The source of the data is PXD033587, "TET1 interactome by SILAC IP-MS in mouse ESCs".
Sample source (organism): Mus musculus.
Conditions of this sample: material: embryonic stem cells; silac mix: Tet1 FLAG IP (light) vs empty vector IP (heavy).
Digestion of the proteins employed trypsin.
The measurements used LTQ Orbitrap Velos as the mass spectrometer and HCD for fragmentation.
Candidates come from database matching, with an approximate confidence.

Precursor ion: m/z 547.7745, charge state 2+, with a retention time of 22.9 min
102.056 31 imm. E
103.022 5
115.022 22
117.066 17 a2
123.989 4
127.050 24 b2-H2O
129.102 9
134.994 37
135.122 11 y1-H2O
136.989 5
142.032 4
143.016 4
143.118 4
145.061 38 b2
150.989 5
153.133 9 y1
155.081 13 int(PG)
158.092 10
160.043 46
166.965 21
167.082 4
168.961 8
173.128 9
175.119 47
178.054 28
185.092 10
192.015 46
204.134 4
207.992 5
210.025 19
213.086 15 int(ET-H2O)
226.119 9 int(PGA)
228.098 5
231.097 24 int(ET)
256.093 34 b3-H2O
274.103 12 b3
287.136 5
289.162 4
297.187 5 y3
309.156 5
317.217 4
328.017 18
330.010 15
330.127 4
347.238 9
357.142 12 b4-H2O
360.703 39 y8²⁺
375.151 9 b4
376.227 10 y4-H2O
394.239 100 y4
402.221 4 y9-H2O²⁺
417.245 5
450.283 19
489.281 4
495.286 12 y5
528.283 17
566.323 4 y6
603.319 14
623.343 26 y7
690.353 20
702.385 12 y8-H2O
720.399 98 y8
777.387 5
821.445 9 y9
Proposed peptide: GSETPGATPGSK(+6.02)
Match probability: 99%
Modifications: a heavy SILAC label on K12
Elemental formula: C38[13C]6H73N13O19
Calculated monoisotopic mass: 1093.5347 Da
Cleavages seen: 9 of 11
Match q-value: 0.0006
Protein's organism: Mus musculus
Order not fixed by the main ion series: G1-S2, G10-S11